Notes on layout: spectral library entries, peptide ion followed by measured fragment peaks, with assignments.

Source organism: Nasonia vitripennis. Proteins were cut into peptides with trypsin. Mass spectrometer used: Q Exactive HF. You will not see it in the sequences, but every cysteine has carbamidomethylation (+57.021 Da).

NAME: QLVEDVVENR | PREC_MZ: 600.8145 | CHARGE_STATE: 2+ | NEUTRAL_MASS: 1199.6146
mass           norm. int. (%) Annotation
--------------------------------------------
84.04          9              imm. E-H2O
84.08          3
86.10          23             imm. L/I
101.07         11             a(1)
102.05         7              imm. E
110.07         7
120.08         15
129.07         3
129.10         14
136.08         15
141.07         3
147.11         3
157.13         2
169.13         3
173.13         2
175.12         18             y(1)
196.14         34
197.13         30
201.12         7              VE-CO internal
214.15         66             a(2)
215.92         3
224.14         43             b(2)-H2O
225.12         9              b(2)-NH3
229.12         15             VE internal
240.13         3
242.15         41             b(2)
245.08         4              ED internal
272.13         2              y(2)-NH3
283.14         16
289.16         34             y(2)
296.20         15
311.14         8
323.21         13             b(3)-H2O
324.19         31             b(3)-NH3
326.13         4              VED-H2O internal
341.22         19             b(3)
344.14         15             VED internal
388.23         14
418.20         32             y(3)
443.21         2              VEDV internal
452.25         3              b(4)-H2O
453.24         3              b(4)-NH3
500.24         2              y(4)-NH3
517.27         52             y(4)
567.28         13             b(5)-H2O
568.26         17             b(5)-NH3
582.80         2
583.28         3
591.81         88             precursor-H2O++
615.30         4
616.34         49             y(5)
666.34         2
667.33         2              b(6)-NH3
731.37         62             y(6)
775.34         3
776.33         4
786.42         3
842.40         13             y(7)-H2O
860.41         98             y(7)
888.41         6
889.43         6
959.48         100            y(8)
961.47         9
1072.56        10             y(9)
//
Chance of being right: 99%

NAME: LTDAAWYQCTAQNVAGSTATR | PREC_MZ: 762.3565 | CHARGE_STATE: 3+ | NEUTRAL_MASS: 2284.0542
mass           norm. int. (%) Annotation
--------------------------------------------
157.10         4
159.09         8              imm. W
171.11         3              VA internal
175.12         7              y(1)
185.09         8
186.12         4
187.14         10             a(2)
215.14         8              b(2)
218.15         3
243.11         4              QN internal
284.16         7
288.12         5              TDA internal
292.13         5              YQ internal
329.16         3              AAW internal
330.17         8              b(3)
345.21         4
355.20         4
359.16         8              TDAA internal
401.20         6              b(4)
444.24         3              a(5)
448.25         4              y(4)
454.23         4              b(5)-H2O
472.24         11             b(5)
478.21         3              WYQ internal
535.28         8              y(5)
545.23         4
592.30         47             y(6)
615.34         3
630.32         4              a(6)
640.31         4              b(6)-H2O
646.31         3              y(7)-NH3
658.32         12             b(6)
663.34         100            y(7)
674.30         3
686.38         4
718.40         4
724.34         3
752.33         3
785.32         3
799.47         6
821.38         5              b(7)
825.46         3
859.42         4              y(9)-NH3
866.34         3
876.45         26             y(9)
898.54         5
949.44         4              b(8)
965.40         4
987.48         6              y(10)-NH3
1004.51        12             y(10)
1014.48        3
1039.54        5
1045.61        4
1046.48        4
1075.55        8              y(11)
1095.50        3
1151.52        4
1167.59        3
1168.62        5
1176.59        4              y(12)
1238.65        7
1239.66        13
1336.63        6              y(13)
1338.68        6
//
Chance of being right: 99%

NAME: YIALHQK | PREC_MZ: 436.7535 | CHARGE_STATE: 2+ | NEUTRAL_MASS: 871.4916
mass           norm. int. (%) Annotation
--------------------------------------------
70.07          12
72.08          22
74.06          2
77.82          2
79.25          2
84.04          3              imm. Q-NH3
84.08          25             imm. K-NH3
86.10          57             imm. L/I
88.04          4
102.06         3
104.05         5
110.07         22             imm. H
112.09         3
119.08         3
120.08         3
129.10         47             y(1)-H2O
130.09         12             y(1)-NH3
136.08         100            imm. Y
143.12         3
147.11         19             y(1)
175.12         21
187.14         3
204.14         2
249.16         69             a(2)
250.12         4
258.14         7              y(2)-NH3
261.15         3
266.12         8              HQ internal
275.17         5              y(2)
277.15         15             b(2)
303.18         3
322.19         16             ALH internal
386.68         11
412.23         16             y(3)
428.25         3              precursor-NH3++
432.22         3
450.25         12             ALHQ internal
525.32         3              y(4)
595.28         3
596.35         44             y(5)
709.44         4              y(6)
//
Chance of being right: 99%

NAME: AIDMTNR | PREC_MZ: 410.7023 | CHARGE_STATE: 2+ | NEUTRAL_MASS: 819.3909
mass           norm. int. (%) Annotation
--------------------------------------------
69.07          3
70.07          12
72.08          12
74.06          3              imm. T
84.05          3
84.08          21
86.10          100            imm. L/I
87.06          3              imm. N
88.04          2              imm. D
101.07         3
102.06         3
104.05         3              imm. M
110.07         8
112.09         3              imm. R-NH3
120.08         8
129.10         31
130.09         7
133.04         11
136.08         9
143.12         3
147.11         13
157.13         78             a(2)
158.09         2              y(1)-NH3
159.08         3
173.13         6
175.12         19             y(1)
185.13         18             b(2)
185.16         2
196.14         6
197.13         3
201.12         8
215.14         11
219.08         2
234.14         4
243.13         3
246.13         2
246.15         3
248.16         2
249.10         3
267.11         3
289.16         2              y(2)
300.15         2              b(3)
338.18         3
343.62         3
345.01         2
345.18         2
350.10         3
358.61         2
359.11         6
359.19         2
363.19         2
379.13         2
379.21         2
380.19         2
388.14         2
390.21         4              y(3)
402.19         2              precursor-NH3++
432.23         13
450.22         2
508.25         2
521.25         17             y(4)
577.32         3
596.26         2
636.28         28             y(5)
//
Chance of being right: 99%